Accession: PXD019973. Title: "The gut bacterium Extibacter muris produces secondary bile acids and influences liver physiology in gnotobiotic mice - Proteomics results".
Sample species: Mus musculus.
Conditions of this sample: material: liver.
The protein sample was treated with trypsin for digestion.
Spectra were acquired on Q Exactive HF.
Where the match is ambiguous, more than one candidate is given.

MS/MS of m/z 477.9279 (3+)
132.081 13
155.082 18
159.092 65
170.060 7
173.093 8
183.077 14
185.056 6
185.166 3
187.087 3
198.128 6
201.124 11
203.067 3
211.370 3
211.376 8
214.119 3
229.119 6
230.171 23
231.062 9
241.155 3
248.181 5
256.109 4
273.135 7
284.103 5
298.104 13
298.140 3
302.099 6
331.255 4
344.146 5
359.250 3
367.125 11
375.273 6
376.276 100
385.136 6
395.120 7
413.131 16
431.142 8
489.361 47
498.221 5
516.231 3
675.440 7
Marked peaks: y_1+ = 376.276, y_2+ = 489.361, y_3+ = 675.440, b_4+ = 431.142, y_1-NH3+ = 359.250, b_2-H2O+ = 183.077, b_3-H2O+ = 298.104, b_4-H2O+ = 413.131, a_2+ = 173.093, int. DI-CO = 201.124, int. DD-CO = 203.067, int. VN = 214.119, int. DI = 229.119, int. DD = 231.062, int. ADD = 302.099, int. DDI = 344.146, imm(W) = 159.092, intact tag = 230.171
Suggested sequence: EADDIVNWLK(+229.16) 0.80; alternatively something else 0.20